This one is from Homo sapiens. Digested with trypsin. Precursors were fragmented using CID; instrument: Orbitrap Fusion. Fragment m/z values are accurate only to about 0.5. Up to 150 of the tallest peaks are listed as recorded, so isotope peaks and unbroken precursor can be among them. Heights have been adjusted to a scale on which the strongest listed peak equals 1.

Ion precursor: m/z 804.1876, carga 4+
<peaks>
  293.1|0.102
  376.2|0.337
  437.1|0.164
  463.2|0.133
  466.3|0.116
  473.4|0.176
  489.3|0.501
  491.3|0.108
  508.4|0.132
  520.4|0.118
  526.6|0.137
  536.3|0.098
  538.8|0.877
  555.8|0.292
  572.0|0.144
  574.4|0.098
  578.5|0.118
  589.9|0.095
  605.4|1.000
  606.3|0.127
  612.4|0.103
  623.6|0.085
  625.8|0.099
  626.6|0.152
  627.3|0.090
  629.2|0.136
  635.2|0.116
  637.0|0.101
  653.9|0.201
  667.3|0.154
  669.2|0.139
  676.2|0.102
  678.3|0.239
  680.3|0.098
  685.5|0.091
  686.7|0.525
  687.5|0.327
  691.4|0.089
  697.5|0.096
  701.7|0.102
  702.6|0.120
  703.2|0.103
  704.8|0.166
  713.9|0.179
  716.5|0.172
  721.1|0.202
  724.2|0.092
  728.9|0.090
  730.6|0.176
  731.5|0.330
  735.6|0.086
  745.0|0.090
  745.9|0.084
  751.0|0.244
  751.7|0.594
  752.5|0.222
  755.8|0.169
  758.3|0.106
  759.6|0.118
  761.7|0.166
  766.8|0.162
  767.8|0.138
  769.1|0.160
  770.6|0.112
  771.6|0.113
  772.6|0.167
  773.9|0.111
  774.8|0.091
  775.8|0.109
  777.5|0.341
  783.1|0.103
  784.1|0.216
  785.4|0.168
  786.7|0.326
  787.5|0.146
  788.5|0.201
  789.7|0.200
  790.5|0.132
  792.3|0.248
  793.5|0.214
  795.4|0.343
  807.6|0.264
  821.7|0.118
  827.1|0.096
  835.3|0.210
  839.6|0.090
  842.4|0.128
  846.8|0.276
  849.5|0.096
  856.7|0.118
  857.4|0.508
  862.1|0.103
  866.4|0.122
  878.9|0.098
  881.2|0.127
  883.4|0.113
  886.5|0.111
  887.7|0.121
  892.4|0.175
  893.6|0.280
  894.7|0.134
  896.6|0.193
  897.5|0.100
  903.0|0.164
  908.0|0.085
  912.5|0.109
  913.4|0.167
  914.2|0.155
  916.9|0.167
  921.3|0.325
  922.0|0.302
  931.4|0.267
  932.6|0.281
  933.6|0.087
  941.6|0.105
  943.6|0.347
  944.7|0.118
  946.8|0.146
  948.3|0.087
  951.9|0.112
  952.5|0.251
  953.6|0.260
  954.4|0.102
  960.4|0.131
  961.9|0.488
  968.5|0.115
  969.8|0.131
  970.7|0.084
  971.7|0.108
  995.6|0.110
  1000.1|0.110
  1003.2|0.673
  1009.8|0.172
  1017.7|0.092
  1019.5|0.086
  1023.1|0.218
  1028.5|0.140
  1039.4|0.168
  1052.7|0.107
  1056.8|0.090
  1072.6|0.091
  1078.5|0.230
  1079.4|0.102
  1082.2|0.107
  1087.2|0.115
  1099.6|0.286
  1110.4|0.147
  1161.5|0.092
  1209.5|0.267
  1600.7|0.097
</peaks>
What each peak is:
376.2	y_1
489.3	y_2
538.8	y_13^3
605.4	b_9^2
807.6	y_13^2
835.3	b_5
849.5	b_13^2
857.4	y_14^2
892.4	b_6
893.6	y_6
894.7	y_6+i
921.3	y_15^2
1003.2	y_16^2
1039.4	b_7
1052.7	y_17^2
1078.5	y_8
1079.4	y_8+i
1110.4	b_8
1209.5	b_9 or b_20^2
1600.7	b_12
Call: (+229.16)-DM(+15.99)ETIGFAVYEVPPELVGQPAVHLK(+229.16)
Estimated confidence: very high
Molecular formula: C142[13C]8H235N31[15N]2O42S
Cleavages seen: 13 of 24
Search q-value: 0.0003
Measured neutral mass: 3212.721 Da
Order taken from the database: D1-I5, P14-V17, G18-Q19, P20-H23